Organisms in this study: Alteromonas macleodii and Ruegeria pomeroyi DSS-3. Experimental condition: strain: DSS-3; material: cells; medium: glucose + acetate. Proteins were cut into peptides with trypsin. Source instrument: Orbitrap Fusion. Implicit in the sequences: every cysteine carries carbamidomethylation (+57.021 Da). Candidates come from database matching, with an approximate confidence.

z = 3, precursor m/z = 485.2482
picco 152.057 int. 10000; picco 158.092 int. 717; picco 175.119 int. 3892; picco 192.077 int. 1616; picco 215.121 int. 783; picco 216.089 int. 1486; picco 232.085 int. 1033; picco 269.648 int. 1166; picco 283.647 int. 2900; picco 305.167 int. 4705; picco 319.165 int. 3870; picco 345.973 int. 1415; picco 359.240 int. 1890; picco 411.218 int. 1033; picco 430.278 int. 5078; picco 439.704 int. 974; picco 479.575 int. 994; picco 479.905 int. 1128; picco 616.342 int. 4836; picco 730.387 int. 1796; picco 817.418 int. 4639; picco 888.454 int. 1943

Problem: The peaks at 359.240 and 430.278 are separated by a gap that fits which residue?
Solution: A difference of 71.038 is observed; it matches alanine (A), residue mass 71.037.

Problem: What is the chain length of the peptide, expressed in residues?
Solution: 13 residues in total.

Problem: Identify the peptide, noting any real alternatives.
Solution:
#1 HKYHASNGEAALR (99%)

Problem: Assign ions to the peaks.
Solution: 175.119 (y1+ +R) | 359.240 (y3+ +AL) | 430.278 (y4+ +A) | 616.342 (y6+ +GE) | 730.387 (y7+ +N) | 817.418 (y8+ +S) | 888.454 (y9+ +A) | 283.647 (b4++) | 319.165 (b5++ +A) | 158.092 (y1-NH3+) | 411.218 (b3-H2O+) | 439.704 (b8-NH3++) | 479.575 (precursor-NH3+++) | 479.905 (precursor-NH3+++ 13C)

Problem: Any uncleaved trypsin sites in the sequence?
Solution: Missed cleavage count: 1; located after K2.

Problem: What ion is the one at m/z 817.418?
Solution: The ion at m/z 817.418 is y8+, corresponding to the last 8 residues (SNGEAALR), charge 1+.